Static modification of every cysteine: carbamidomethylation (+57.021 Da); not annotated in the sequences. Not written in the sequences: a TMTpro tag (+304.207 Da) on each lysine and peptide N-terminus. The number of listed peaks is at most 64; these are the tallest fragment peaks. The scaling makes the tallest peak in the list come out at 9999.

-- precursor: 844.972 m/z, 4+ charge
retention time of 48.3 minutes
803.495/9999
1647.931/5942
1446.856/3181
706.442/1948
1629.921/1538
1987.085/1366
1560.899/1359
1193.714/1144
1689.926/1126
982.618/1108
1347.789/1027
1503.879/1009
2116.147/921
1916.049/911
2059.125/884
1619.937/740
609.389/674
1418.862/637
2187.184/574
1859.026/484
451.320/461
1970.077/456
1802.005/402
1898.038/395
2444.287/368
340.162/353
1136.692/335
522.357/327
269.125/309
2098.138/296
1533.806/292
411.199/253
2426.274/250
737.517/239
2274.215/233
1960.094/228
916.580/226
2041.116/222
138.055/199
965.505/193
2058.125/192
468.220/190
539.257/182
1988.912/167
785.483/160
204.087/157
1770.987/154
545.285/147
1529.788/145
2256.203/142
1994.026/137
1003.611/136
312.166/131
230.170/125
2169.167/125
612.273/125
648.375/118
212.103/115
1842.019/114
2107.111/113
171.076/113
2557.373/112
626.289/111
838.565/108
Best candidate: KTGSPGGPGVGGSPGGGAAGASTSLPPSAK
Confidence: firm, 99%
Mods: only the fixed ones; Formula: C127[13C]21H245N35[15N]6O47; Backbone bonds with an ion: 22 of 29; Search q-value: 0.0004; Taxon: Rattus norvegicus; Neutral mass: 3375.859 Da; Residues the ladder does not order: G3-S4, P5-G6, P8-G9, P14-G15, G20-T23
Assignments: {"451.320": "y1", "522.357": "y2", "609.389": "y3", "706.442": "y4", "803.495": "y5", "916.580": "y6", "1003.611": "y7", "737.517": "b1", "838.565": "b2", "982.618": "b4", "1136.692": "b6", "1193.714": "b7", "1347.789": "b9", "1446.856": "b10", "1503.879": "b11", "1560.899": "b12", "1647.931": "b13", "1802.005": "b15", "1859.026": "b16", "1916.049": "b17", "1987.085": "b18", "2058.125": "b19", "785.483": "y5-H2O", "1629.921": "b13-H2O", "1898.038": "b17-H2O", "2169.167": "b21-NH3", "2256.203": "b22-NH3", "2444.287": "b24-NH3", "1418.862": "a10", "1619.937": "a13", "212.103": "internal PGG", "269.125": "internal GGPG", "340.162": "internal PGGGA", "411.199": "internal PGGGAA"}

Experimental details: The sample derives from Rattus norvegicus. Experimental condition: material: hippocampus; time: young adult (8 weeks old at start); tmt mix: ethanol gavage and water gavage rats; fraction: 13. Digestion was done with trypsin. Acquisition was done on Q Exactive HF.